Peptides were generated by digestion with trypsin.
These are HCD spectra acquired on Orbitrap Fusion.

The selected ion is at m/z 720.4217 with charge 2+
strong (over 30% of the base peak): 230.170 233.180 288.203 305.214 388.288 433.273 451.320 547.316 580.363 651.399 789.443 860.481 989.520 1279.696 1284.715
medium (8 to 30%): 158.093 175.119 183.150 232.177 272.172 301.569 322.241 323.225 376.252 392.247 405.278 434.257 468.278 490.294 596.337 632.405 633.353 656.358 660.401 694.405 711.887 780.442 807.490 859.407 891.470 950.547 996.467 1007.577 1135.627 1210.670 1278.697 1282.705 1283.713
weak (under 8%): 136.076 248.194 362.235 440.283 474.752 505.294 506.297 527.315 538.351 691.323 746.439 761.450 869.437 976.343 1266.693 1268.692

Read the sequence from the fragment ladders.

A precursor at m/z 720.4217 with charge 2+ means a neutral mass of 1438.829 Da.

Starting from water plus a proton (19.018), the y series reads from the C-terminus:
y1 451.320: +432.302 = K(+304.21)
y2 580.363: +129.043 = E
y3 651.399: +71.036 = A
y4 780.442: +129.043 = E
y6 950.547: +170.105 = a gap (could be A + V, or G + L/I, in either order)
y7 1007.577: +57.030 = G
Delta (MH+ - last y): 432.26 = Q with the terminal +304.21

b ladder, starting at 1.007 for a proton, read from the N-terminus:
b1 433.273: +432.266 = Q with the terminal +304.21
b2 490.294: +57.021 = G
b3 547.316: +57.022 = G
b4 660.401: +113.085 = L/I
b5 789.443: +129.042 = E
b6 860.481: +71.038 = A
b7 989.520: +129.039 = E
Final b -> MH+ less water: 432.31 = K(+304.21)

We match the spectrum to (+304.21)-QGGLEAEK(+304.21), calculated mass 1438.828 Da. The mass differences alone cannot distinguish L from I.

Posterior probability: 99%
Explained peaks: 305.214: whole tag | 405.278: a1 | 433.273: b1 | 451.320: y1 | 490.294: b2 | 547.316: b3 | 580.363: y2 | 632.405: a4 | 651.399: y3 | 660.401: b4 | 761.450: a5 | 780.442: y4 | 789.443: b5 | 860.481: b6 | 950.547: y6 | 989.520: b7 | 1007.577: y7